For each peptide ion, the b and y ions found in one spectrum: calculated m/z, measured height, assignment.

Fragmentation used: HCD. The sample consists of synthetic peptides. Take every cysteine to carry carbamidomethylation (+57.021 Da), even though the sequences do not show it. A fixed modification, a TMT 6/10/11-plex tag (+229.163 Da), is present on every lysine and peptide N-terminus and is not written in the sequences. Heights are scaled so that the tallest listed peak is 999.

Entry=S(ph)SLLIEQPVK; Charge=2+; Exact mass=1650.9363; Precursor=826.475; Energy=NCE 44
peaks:
376.276 = 999 (y1)
397.169 = 170 (b1)
475.344 = 130 (y2)
484.201 = 50 (b2)
528.337 = 30 (y7++)
572.397 = 799 (y3)
597.285 = 130 (b3)
700.456 = 60 (y4)
710.369 = 90 (b4)
823.453 = 20 (b5)
829.498 = 90 (y5)
942.582 = 50 (y6)

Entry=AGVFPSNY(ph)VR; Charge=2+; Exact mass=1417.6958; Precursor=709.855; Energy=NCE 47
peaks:
175.119 = 799 (y1)
274.187 = 140 (y2)
301.207 = 380 (b1)
358.229 = 819 (b2)
457.297 = 999 (b3)
517.217 = 80 (y3)
604.366 = 659 (b4)
631.260 = 60 (y4)
788.450 = 50 (b6)
815.345 = 190 (y6)
902.493 = 70 (b7)
962.413 = 30 (y7)
1118.503 = 30 (y9)

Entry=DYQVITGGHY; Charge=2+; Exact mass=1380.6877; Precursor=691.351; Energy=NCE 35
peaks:
319.140 = 709 (y2)
345.197 = 240 (b1)
376.162 = 150 (y3)
433.183 = 210 (y4)
508.260 = 200 (b2)
534.231 = 270 (y5)
600.814 = 200 (b9++)
636.319 = 879 (b3)
647.315 = 80 (y6)
735.387 = 999 (b4)
746.383 = 30 (y7)
848.472 = 490 (b5)
949.519 = 200 (b6)
1006.541 = 190 (b7)
1063.562 = 579 (b8)